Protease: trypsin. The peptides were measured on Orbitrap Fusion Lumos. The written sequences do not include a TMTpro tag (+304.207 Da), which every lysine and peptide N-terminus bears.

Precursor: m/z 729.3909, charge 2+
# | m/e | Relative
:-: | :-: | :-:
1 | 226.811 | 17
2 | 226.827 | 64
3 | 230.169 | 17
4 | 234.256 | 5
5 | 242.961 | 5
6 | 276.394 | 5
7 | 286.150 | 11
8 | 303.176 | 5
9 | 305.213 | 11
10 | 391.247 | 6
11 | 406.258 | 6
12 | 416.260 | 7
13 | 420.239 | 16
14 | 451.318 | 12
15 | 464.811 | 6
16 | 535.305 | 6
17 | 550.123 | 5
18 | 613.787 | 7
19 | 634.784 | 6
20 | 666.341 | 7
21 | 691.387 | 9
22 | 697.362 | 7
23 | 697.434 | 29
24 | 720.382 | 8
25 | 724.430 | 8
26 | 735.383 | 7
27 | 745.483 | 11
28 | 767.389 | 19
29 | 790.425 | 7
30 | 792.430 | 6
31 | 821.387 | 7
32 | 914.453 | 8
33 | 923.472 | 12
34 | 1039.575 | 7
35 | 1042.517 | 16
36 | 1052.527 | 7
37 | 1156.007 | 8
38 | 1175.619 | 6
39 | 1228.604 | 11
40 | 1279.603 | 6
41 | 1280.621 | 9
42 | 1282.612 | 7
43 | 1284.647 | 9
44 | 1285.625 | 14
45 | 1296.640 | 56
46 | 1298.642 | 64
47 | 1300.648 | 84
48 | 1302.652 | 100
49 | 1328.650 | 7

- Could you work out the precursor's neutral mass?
  Evaluating 2 × (m/z − 1.00728) gives 1456.767 Da.

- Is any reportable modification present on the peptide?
  No modification to report.

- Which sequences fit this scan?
  1) TEMTFQIQR (99%)

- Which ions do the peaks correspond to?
  286.150: y2-NH3+ | 303.176: y2+ | 305.213: intact tag | 406.258: b1+ | 416.260: y3+ | 535.305: b2+ | 666.341: b3+ | 691.387: y5+ | 720.382: precursor-H2O++ | 767.389: b4+ | 792.430: y6+ | 914.453: b5+ | 923.472: y7+ | 1042.517: b6+ | 1052.527: y8+

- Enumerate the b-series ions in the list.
  b1, b2, b3, b4, b5 and b6.

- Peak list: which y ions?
  y2, y3, y5, y6, y7 and y8.